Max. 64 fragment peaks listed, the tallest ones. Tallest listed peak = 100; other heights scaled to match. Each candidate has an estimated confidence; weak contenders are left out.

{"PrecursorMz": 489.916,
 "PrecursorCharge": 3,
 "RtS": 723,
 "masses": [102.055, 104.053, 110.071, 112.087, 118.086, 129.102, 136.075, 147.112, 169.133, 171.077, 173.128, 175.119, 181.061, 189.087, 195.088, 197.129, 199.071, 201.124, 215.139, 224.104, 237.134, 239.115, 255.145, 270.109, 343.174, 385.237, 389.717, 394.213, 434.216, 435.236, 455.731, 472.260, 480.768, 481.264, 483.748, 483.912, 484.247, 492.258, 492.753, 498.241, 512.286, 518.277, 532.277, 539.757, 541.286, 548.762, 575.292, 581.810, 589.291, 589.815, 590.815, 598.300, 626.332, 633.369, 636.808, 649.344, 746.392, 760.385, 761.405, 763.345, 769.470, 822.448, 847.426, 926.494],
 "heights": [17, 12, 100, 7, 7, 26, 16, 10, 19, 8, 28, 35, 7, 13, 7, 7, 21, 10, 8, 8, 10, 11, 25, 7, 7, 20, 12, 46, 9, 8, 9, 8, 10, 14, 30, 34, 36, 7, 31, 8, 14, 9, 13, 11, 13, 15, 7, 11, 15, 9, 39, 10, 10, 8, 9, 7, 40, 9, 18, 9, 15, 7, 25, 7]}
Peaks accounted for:
y1	118.086
y2	255.145
y5	512.286
y6	649.344
y7	746.392
y9^2+	492.753
y11^2+	590.815
y11^3+	394.213
y12^2+	626.332
b5	484.247
y2-18	237.134
y9-18^2+	483.748
y11-18^2+	581.810
b2-18	199.071
b3-18	270.109
b10-18^2+	498.241
b11-18^2+	548.762
b12-18^2+	598.300
a1	102.055
a2	189.087
p-18^3+	483.912
PV-28 internal	169.133
TV-28 internal	173.128
HG internal	195.088
PV internal	197.129
TV internal	201.124
HT internal	239.115
PVHT internal	435.236
PHGTV internal	492.258
H immonium	110.071
Suggested sequence: ESAPVHTPHGTVHV
P(correct): 99%
PTMs: none; Formula: C64H98N20O20; Calculated mass: 1466.7266 Da; Bonds covered: 8 of 13; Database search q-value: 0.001; Organism: Akkermansia muciniphila; Termini: one end was not made by the enzyme

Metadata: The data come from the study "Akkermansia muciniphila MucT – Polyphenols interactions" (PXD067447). The sample analysed here came from Akkermansia muciniphila ATCC BAA-835. Enzymatic digestion was performed using trypsin. Peptides were fragmented with HCD and the spectra were recorded on Orbitrap Exploris 480.